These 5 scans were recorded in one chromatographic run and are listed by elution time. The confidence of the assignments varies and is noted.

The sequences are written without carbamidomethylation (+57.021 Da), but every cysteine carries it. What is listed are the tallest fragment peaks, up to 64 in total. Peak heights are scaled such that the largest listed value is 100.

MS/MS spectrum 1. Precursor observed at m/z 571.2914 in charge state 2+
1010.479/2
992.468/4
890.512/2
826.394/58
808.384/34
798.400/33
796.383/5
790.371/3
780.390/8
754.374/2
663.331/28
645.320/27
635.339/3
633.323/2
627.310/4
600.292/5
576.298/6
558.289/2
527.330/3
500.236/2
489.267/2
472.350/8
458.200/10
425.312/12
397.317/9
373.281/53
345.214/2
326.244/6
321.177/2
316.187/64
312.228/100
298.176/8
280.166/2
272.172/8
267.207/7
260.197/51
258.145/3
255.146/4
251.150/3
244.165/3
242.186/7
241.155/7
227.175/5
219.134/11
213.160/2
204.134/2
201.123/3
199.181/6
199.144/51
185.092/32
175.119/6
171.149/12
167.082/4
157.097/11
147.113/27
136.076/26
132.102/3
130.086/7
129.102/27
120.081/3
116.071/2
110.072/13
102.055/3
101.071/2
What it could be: unidentified

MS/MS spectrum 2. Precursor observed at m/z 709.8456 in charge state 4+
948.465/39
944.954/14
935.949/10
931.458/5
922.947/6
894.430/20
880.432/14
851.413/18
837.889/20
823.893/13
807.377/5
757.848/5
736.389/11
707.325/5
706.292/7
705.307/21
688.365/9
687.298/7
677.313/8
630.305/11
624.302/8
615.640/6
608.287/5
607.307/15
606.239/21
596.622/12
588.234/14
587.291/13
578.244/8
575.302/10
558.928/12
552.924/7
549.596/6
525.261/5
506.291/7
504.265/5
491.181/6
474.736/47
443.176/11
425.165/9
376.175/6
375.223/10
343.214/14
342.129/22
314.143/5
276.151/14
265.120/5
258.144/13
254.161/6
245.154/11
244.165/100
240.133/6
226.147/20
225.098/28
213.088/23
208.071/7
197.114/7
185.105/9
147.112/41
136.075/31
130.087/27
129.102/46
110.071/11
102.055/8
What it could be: no confident match

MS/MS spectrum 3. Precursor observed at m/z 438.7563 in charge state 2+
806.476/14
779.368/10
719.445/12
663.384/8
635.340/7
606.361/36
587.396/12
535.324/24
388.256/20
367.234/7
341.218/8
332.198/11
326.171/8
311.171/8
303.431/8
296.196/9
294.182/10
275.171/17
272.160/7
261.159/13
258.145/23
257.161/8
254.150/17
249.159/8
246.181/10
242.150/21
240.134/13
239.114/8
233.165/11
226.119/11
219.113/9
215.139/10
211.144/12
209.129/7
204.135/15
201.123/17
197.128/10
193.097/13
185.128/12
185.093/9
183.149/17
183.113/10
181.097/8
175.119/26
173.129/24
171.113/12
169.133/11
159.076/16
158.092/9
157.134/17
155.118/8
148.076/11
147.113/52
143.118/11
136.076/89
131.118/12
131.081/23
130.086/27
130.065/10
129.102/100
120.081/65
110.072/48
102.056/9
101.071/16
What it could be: no confident match

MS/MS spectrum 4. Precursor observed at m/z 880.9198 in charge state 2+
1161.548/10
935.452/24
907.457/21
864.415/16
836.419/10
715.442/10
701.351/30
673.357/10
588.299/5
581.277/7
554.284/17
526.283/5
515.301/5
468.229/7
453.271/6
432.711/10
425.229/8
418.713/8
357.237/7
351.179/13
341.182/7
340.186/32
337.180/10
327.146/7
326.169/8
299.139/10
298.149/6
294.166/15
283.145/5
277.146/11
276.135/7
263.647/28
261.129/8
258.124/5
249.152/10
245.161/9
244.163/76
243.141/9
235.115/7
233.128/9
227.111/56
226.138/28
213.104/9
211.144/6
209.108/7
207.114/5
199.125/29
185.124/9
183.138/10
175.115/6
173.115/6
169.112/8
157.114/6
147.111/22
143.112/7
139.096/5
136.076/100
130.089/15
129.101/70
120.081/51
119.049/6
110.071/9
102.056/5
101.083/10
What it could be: not identified

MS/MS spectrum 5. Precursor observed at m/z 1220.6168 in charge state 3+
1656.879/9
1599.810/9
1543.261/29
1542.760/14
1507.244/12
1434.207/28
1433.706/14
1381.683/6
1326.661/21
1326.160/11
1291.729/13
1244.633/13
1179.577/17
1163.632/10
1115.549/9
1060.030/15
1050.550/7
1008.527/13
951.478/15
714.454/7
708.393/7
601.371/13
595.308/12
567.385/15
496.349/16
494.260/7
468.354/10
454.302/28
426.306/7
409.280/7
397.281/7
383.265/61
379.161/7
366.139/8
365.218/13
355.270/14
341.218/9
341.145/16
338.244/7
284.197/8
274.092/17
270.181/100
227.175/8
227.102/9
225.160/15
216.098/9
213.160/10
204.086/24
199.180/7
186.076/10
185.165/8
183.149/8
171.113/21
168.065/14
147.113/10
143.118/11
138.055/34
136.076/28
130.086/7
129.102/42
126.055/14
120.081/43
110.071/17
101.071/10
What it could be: unidentified

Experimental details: Organisms in this study: Homo sapiens and Mycobacterium tuberculosis H37Rv. Sample conditions: material: exhaled breath condensate; extract: total protein, trypsin digest. The proteins had been digested by trypsin. Acquisition instrument: Q Exactive HF-X.